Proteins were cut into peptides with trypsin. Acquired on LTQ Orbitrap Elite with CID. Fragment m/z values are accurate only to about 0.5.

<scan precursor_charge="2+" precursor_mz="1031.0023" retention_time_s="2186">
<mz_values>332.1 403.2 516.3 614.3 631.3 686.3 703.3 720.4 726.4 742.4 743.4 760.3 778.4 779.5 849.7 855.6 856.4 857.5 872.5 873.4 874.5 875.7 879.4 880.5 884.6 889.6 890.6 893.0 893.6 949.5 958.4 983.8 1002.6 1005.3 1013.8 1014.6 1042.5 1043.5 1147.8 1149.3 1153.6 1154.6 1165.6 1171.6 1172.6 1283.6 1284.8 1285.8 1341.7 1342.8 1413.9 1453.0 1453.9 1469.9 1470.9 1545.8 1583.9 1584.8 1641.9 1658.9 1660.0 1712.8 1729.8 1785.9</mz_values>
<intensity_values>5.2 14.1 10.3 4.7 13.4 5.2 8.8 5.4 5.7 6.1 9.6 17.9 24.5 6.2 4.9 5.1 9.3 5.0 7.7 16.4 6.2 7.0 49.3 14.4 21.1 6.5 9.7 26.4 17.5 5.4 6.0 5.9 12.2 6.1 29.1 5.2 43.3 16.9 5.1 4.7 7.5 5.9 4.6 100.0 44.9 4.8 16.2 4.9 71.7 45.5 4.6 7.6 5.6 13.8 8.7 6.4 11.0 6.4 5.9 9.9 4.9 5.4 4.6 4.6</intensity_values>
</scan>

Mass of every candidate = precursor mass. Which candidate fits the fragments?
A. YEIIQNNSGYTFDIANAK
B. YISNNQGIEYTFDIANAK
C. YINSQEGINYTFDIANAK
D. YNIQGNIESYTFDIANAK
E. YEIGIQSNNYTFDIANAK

B
Matched b and y ions per candidate: 14 for A, 21 for B, 14 for C, 14 for D and 14 for E.

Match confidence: almost certain, 99%
Labelled peaks:
y(10): 1171.6
y(12): 1341.7
y(8): 879.4
y(12) iso1: 1342.8
y(10) iso1: 1172.6
y(9): 1042.5
y(16)^2+: 893.0
y(7): 778.4
b(7)-NH3: 760.3
y(9) iso1: 1043.5
b(8)-NH3: 873.4
y(11): 1284.8
y(8) iso1: 880.5
y(4): 403.2
y(13): 1469.9
y(6): 631.3
b(9)-NH3: 1002.6
y(14): 1583.9
y(5): 516.3
b(14): 1658.9
b(8): 890.6
b(6)-NH3: 703.3
y(13) iso1: 1470.9
b(8)-H2O: 872.5
y(10)-H2O: 1153.6
b(13): 1545.8
y(14) iso1: 1584.8
b(8)-NH3 iso1: 874.5
y(7) iso1: 779.5
b(14)-NH3: 1641.9
y(13)-H2O^2+: 726.4
b(6): 720.4
b(15)-NH3: 1712.8
y(17)^2+: 949.5
y(3): 332.1
y(15)^2+: 849.7
b(14) iso1: 1660.0
y(11) iso1: 1285.8
b(11): 1283.6
y(6)-NH3: 614.3
b(10)-NH3: 1165.6
b(15): 1729.8